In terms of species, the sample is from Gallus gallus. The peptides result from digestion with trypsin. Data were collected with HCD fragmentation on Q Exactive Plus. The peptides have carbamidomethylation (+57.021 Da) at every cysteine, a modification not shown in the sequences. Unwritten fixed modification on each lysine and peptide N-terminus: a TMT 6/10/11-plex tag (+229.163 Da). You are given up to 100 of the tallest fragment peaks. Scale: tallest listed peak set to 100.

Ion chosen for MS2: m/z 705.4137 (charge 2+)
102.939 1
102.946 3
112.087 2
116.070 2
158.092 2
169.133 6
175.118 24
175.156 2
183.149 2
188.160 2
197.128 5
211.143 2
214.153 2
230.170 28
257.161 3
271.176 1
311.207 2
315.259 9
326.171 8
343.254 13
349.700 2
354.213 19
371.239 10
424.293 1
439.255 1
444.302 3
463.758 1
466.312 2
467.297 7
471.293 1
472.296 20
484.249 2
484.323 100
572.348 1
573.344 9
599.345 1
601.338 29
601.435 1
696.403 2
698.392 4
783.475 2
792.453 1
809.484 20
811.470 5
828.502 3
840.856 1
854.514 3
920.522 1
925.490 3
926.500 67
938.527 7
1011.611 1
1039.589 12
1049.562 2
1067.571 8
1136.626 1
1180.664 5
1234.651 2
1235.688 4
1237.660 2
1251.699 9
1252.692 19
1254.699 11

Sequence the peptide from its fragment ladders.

Precursor (2+) at m/z 705.4137: neutral mass 1408.813 Da.

In the y series, reading runs from the C-terminus and begins at water plus a proton (19.018):
y1 175.118: +156.100 = R
y3 371.239: +196.121 = tentatively P + V, order unknown
y4 484.323: +113.084 = L/I
y5 599.345: +115.022 = D
y7 809.484: +210.139 = tentatively L/I + P, order unknown
y8 938.527: +129.043 = E
y9 1067.571: +129.044 = E
Subtracting the last y ion from MH+: 342.25 = L/I with the terminal +229.16

Stepping through the b ions from the N-terminus, beginning from a proton (1.007):
b1 343.254: +342.247 = L/I with the terminal +229.16
b2 472.296: +129.042 = E
b3 601.338: +129.042 = E
b4 698.392: +97.054 = P
b5 811.470: +113.078 = L/I
b6 926.500: +115.030 = D
b7 1039.589: +113.089 = L/I
b8 1136.626: +97.037 = P
What remains between the final b ion and the whole peptide (MH+, less water)? 255.18 = tentatively R + V, order unknown

Given the precursor mass, the b ion at 1136.626 and the y ion at 175.118 break bonds that are 99.08 apart: V

Record: peptide LEEPIDLPVR, matched; mass 1408.813 Da, calculated. The steps do not tell L from I, so the letters chosen there are not shown by the ladders.

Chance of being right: 0.99
Peak identities:
112.087,imm. R-NH3
158.092,y1-NH3
169.133,internal PV-CO
175.118,y1
183.149,internal PI-CO
197.128,internal PV
211.143,internal PI
230.170,cleaved tag
257.161,y2-NH3
315.259,a1
326.171,internal PID
343.254,b1
354.213,y3-NH3
371.239,y3
439.255,internal PIDL
444.302,a2
466.312,y4-H2O
467.297,y4-NH3
472.296,b2
484.323,y4
573.344,a3
599.345,y5
601.338,b3
696.403,parent-H2O++
698.392,b4
783.475,a5
792.453,y7-NH3
809.484,y7
811.470,b5
920.522,y8-H2O
926.500,b6
938.527,y8
1039.589,b7
1049.562,y9-H2O
1067.571,y9
1136.626,b8